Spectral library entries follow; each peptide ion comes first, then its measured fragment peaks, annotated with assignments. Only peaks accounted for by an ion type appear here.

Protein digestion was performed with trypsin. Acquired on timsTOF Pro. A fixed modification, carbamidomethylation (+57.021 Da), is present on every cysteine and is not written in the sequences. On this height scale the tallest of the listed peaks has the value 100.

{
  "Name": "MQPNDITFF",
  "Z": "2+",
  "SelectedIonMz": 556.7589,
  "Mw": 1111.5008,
  "mz": [243.078, 313.150, 327.126, 396.189, 541.254, 569.199, 586.230, 671.317, 682.279, 699.308, 782.345, 800.352, 835.406, 853.394, 929.416, 930.400, 947.438],
  "intensity": [8, 14, 65, 9, 64, 11, 36, 36, 12, 84, 100, 56, 24, 11, 10, 19, 9],
  "ann": ["b_2-NH3", "y_2", "internal PND", "y_3-H2O", "internal PNDIT", "b_5-NH3", "b_5", "a_6", "b_6-NH3", "b_6", "b_7-H2O", "b_7", "y_7-H2O", "y_7", "b_8-H2O", "b_8-NH3", "b_8"]
}
Certainty: fairly confident, 90%